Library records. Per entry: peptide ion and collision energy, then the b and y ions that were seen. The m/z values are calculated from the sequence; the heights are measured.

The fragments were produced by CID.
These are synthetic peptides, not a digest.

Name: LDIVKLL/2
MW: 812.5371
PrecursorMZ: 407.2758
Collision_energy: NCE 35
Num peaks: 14
132.102 6 y1
229.118 62 b2
245.186 4 y2
293.220 10 y5++
341.729 5 b6++
342.202 23 b3
350.734 6 y6++
373.281 17 y3
441.271 6 b4
472.349 47 y4
569.366 4 b5
585.433 100 y5
682.450 12 b6
700.460 13 y6

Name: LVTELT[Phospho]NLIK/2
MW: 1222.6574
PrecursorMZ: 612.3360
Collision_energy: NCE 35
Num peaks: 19
213.160 21 b2
260.197 25 y2
314.207 8 b3
373.281 11 y3
391.215 3 y6++
443.250 10 b4
487.324 8 y4
506.260 55 y8++
555.794 25 y9++
556.334 29 b5
668.338 18 y5
737.348 12 b6
781.422 16 y6
851.391 6 b7
910.465 8 y7
964.475 31 b8
1011.512 100 y8
1077.559 62 b9
1110.581 3 y9

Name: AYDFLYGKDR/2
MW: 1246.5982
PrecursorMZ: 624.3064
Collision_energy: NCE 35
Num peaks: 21
235.108 11 b2
290.146 6 y2
319.666 3 y5++
350.135 30 b3
376.208 10 y6++
418.241 7 y3
449.743 41 y7++
475.262 62 y4
497.203 11 b4
507.256 49 y8++
537.251 2 b9++
588.788 20 y9++
610.287 17 b5
638.326 100 y5
751.410 48 y6
773.350 8 b6
830.372 1 b7
898.478 29 y7
958.467 1 b8
1013.505 35 y8
1073.494 17 b9

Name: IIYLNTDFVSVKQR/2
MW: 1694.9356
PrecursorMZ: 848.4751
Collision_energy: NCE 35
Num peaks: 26
303.178 7 y2
390.239 18 b3
431.272 20 y3
432.259 5 y7++
503.323 6 b4
530.341 11 y4
597.317 9 y10++
617.373 60 y5
653.859 13 y11++
716.441 24 y6
718.413 4 b6
735.391 100 y12++
761.419 2 b13++
791.933 12 y13++
833.440 16 b7
863.510 76 y7
978.537 32 y8
980.509 3 b8
1079.584 41 y9
1166.609 1 b10
1193.627 60 y10
1265.678 2 b11
1306.711 16 y11
1393.773 1 b12
1469.775 14 y12
1521.831 4 b13

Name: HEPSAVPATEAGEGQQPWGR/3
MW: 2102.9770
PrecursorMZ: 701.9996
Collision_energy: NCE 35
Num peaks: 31
232.140 3 y2
418.220 1 y3
479.230 1 y8++
507.741 3 y9++
510.243 2 b10++
515.273 54 y4
543.260 2 y10++
545.762 8 b11++
574.273 5 b12++
621.299 20 b6
638.794 15 b13++
643.331 11 y5
658.305 2 y12++
667.305 6 b14++
693.823 1 y13++
731.334 16 b15++
742.350 5 y14++
771.390 4 y6
789.389 2 b8
795.363 100 b16++
828.411 12 y7
843.890 3 b17++
919.445 2 y18++
936.929 30 b18++
957.454 2 y8
965.440 7 b19++
1014.475 6 y9
1019.479 3 b10
1085.512 2 y10
1090.516 3 b11
1276.580 1 b13

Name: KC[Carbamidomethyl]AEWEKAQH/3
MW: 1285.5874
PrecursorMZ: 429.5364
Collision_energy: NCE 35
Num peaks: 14
142.571 3 y2++
156.077 23 y1
355.172 13 y3
399.698 47 y6++
402.671 7 b6++
483.267 20 y4
489.213 10 b4
499.738 20 y8++
566.266 20 b9++
579.753 100 y9++
612.310 7 y5
675.292 7 b5
804.334 7 b6
1003.467 3 b8

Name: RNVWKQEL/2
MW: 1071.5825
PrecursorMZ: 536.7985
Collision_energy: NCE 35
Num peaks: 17
259.153 2 y4++
261.145 3 y2
271.151 2 b2
342.701 11 b5++
352.192 1 y5++
370.220 23 b3
389.203 17 y3
406.730 19 b6++
458.748 1 y7++
471.251 55 b7++
517.298 15 y4
556.299 61 b4
684.394 100 b5
703.377 8 y5
802.446 1 y6
812.453 39 b6
916.489 2 y7

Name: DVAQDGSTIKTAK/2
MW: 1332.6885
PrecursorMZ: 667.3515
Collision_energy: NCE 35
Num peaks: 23
215.103 9 b2
218.150 2 y2
286.140 6 b3
319.198 12 y3
403.243 2 y8++
414.198 4 b4
447.293 11 y4
460.756 2 y9++
524.785 16 y10++
529.225 12 b5
560.377 100 y5
586.247 2 b6
609.838 28 y12++
673.279 1 b7
748.456 7 y7
774.326 3 b8
805.478 66 y8
887.411 4 b9
920.505 54 y9
1048.563 14 y10
1116.553 6 b11
1119.600 15 y11
1187.590 9 b12

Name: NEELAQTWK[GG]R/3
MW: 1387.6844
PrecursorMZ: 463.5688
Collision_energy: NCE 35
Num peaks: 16
175.119 2 y1
244.093 15 b2
302.172 3 y3++
352.696 8 y4++
373.135 5 b3
417.257 13 y2
452.243 100 y6++
486.219 4 b4
508.785 24 y7++
557.257 4 b5
573.307 49 y8++
603.336 8 y3
637.828 7 y9++
685.315 2 b6
704.384 8 y4
786.363 1 b7

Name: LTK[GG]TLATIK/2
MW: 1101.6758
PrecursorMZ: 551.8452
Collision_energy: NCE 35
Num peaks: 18
215.139 10 b2
260.197 6 y2
361.245 17 y3
422.250 2 b7++
432.282 24 y4
444.779 90 y7++
457.277 27 b3
478.792 2 b8++
495.303 100 y8++
545.366 14 y5
558.325 1 b4
646.413 51 y6
671.409 9 b5
742.446 12 b6
843.493 8 b7
888.551 39 y7
956.578 13 b8
989.599 4 y8

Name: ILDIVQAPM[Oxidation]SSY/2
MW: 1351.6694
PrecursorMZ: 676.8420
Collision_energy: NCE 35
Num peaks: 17
227.175 2 b2
269.113 3 y2
342.202 14 b3
356.145 3 y3
455.286 14 b4
503.181 6 y4
554.355 44 b5
600.233 100 y5
671.271 3 y6
682.413 18 b6
753.451 73 b7
799.329 52 y7
898.398 17 y8
997.539 7 b9
1011.482 2 y9
1084.571 5 b10
1171.603 8 b11

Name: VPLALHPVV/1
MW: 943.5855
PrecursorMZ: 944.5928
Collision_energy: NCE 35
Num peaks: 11
314.207 1 y3
381.250 1 b4
451.266 7 y4
494.334 6 b5
564.350 2 y5
631.393 100 b6
635.388 7 y6
728.445 5 b7
748.472 4 y7
827.514 19 b8
845.524 6 y8

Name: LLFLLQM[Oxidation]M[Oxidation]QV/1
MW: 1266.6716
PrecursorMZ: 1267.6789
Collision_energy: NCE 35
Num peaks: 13
393.180 3 y3
487.328 6 b4
540.216 24 y4
600.412 7 b5
668.274 22 y5
728.471 15 b6
781.358 34 y6
875.506 27 b7
894.442 27 y7
1022.541 39 b8
1041.511 45 y8
1150.600 100 b9
1154.595 3 y9

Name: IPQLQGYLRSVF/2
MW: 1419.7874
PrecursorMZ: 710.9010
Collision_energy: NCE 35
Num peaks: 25
265.155 2 y2
339.203 12 b3
352.187 2 y3
452.287 7 b4
485.261 1 y8++
508.288 17 y4
535.311 11 b9++
578.827 35 b10++
580.345 15 b5
605.833 16 y10++
621.372 14 y5
628.362 100 b11++
637.367 9 b6
654.359 87 y11++
784.435 8 y6
800.430 6 b7
841.457 43 y7
913.514 7 b8
969.515 25 y8
1069.615 5 b9
1082.599 20 y9
1156.647 4 b10
1210.658 10 y10
1255.716 3 b11
1307.711 2 y11